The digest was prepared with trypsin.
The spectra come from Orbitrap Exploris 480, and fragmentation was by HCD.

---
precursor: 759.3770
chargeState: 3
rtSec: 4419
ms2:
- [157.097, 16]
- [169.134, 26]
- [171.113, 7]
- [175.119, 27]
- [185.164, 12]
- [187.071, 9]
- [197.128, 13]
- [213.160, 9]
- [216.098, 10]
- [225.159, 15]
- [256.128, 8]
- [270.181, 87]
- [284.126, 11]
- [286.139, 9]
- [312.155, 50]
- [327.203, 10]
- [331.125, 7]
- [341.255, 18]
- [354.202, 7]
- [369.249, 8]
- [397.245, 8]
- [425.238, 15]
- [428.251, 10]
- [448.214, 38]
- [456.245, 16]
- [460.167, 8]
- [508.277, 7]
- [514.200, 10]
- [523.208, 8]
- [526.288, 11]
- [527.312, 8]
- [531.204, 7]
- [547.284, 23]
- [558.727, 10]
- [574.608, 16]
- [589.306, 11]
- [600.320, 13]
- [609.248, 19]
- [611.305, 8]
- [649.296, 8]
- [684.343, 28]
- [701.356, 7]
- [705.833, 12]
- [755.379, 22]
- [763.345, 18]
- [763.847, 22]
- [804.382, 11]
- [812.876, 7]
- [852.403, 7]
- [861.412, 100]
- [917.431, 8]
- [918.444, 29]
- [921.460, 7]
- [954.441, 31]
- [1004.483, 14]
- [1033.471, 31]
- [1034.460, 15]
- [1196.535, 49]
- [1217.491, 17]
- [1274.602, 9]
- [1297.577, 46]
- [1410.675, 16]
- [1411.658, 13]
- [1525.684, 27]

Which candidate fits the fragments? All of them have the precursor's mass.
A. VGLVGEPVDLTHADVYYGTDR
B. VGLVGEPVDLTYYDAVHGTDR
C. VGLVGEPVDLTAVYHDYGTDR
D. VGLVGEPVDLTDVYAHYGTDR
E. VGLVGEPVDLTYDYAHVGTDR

E, that is, VGLVGEPVDLTYDYAHVGTDR. The counts of b and y ions that match are 15 for A, 18 for B, 15 for C, 15 for D and 20 for E.

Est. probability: 0.99
Annotated peaks: b2 (157.097), int PV-CO (169.134), int GL (171.113), y1 (175.119), int LV-CO (185.164), int GE (187.071), int PV (197.128), int LV (213.160), y4-NH3++ (216.098), b3 (270.181), int GEP (284.126), int VGE (286.139), int PVD (312.155), int GLVG (327.203), a4 (341.255), b4 (369.249), int PVDL (425.238), y4 (448.214), int PVDLT (526.288), y5 (547.284), y11++ (649.296), y6 (684.343), y12++ (705.833), y7 (755.379), y13++ (763.345), y13++ 13C (763.847), y14++ (812.876), y15-H2O++ (852.403), y15++ (861.412), y8 (918.444), y17++ (954.441), y9 (1033.471), y10 (1196.535), y11 (1297.577), y12 (1410.675), y13 (1525.684)